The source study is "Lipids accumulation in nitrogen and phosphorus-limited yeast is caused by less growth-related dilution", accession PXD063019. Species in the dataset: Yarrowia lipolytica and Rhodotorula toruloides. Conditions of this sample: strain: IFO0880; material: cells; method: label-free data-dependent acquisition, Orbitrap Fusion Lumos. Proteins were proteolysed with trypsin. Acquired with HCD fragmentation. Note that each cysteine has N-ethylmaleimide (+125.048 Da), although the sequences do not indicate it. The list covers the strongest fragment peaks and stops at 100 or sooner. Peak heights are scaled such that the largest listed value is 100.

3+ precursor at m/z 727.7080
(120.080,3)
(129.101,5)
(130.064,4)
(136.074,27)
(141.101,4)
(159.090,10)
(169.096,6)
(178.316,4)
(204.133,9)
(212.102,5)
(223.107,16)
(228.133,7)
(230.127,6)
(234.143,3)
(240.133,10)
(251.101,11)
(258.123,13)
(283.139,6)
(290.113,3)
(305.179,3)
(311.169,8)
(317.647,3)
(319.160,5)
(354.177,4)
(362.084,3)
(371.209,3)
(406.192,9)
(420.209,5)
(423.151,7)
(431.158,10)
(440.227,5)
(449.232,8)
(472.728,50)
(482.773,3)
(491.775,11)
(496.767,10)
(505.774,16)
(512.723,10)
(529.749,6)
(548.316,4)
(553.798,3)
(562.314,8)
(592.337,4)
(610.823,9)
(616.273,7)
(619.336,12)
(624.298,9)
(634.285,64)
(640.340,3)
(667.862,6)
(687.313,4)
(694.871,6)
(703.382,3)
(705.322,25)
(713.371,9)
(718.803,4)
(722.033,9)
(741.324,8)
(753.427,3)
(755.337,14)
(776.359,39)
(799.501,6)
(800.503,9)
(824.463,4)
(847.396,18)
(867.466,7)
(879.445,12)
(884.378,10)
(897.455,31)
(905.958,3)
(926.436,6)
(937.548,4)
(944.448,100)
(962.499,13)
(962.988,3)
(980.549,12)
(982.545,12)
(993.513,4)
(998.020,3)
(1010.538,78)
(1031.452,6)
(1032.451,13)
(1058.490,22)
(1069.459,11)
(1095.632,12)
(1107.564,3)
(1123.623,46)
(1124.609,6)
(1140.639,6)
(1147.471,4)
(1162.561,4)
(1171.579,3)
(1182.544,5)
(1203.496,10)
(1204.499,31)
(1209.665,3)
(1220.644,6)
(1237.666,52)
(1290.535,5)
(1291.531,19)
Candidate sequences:
* WAIARDPSIINPAAAPMSN(deam)GK	98%
Calculated monoisotopic mass: 2180.1048 Da; Intensity explained: 71%; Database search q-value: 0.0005; Residues the ladder does not order: A4-D6, P7-S8, P16-M17, G20-K21
Fragment annotation: {"y1-H2O": 129.101, "internal-PA-CO": 141.101, "W immonium": 159.090, "internal-PA": 169.096, "y2": 204.133, "internal-NP": 212.102, "internal-IN": 228.133, "a2": 230.127, "internal-PAA": 240.133, "b2": 258.123, "internal-NPA": 283.139, "internal-PAAA": 311.169, "y6++": 317.647, "y3": 319.160, "internal-NPAA": 354.177, "b3": 371.209, "y4": 406.192, "internal-PMSN(deam)": 431.158, "b8-H2O++": 440.227, "b8++": 449.232, "y10++": 472.728, "b9-H2O++": 496.767, "b9++": 505.774, "y11++": 529.749, "b10-NH3++": 553.798, "b10++": 562.314, "b11-NH3++": 610.823, "y6-H2O": 616.273, "b11++": 619.336, "y6": 634.285, "b12++": 667.862, "y7-H2O": 687.313, "b13-NH3++": 694.871, "b13++": 703.382, "y7": 705.322, "b6": 713.371, "p-NH3+++": 722.033, "y8": 776.359, "y9": 847.396, "b8-H2O": 879.445, "b8": 897.455, "y18++": 905.958, "y10-H2O": 926.436, "y10": 944.448, "y19++": 962.499, "a9": 982.545, "b9-NH3": 993.513, "y20++": 998.020, "b9": 1010.538, "y11": 1058.490, "a10": 1095.632, "b10": 1123.623, "y12": 1171.579, "a11": 1209.665, "b11-NH3": 1220.644, "b11": 1237.666}